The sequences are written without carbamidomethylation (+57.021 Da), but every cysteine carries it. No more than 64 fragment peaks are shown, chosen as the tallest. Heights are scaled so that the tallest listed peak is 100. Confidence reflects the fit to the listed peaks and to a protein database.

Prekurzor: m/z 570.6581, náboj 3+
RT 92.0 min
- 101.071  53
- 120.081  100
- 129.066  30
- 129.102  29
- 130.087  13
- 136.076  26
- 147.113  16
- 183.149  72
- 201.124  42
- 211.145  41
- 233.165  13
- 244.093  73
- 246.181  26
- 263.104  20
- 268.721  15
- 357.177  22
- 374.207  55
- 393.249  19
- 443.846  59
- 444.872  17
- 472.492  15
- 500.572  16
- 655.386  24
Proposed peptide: GADILFDLPLYVFVK
Confidence in the match: 0.99
Could also be: none found
Mods: none
Formula: C85H128N16O21
Calculated monoisotopic mass: 1708.9440 Da
Bond coverage: 7 of 14
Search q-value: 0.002
Precursor neutral mass: 1708.952 Da
Peak labels: y1 (147.11), y2 (246.18), y3 (393.25), y5 (655.39), b2 (129.07), b3 (244.09), b4 (357.18), y1-H2O (129.10), y1-NH3 (130.09), a2 (101.07), int(LP-CO) (183.15), int(LP) (211.15), int(FD) (263.10), int(PLY) (374.21), immonium F (120.08), immonium Y (136.08)

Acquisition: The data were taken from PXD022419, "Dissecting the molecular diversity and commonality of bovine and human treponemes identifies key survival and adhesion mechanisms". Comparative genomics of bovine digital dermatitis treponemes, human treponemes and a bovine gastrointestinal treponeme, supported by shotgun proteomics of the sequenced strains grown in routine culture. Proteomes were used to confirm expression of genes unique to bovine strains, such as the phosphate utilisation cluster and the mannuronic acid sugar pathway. enzyme=trypsin. The peptides were measured on Q Exactive.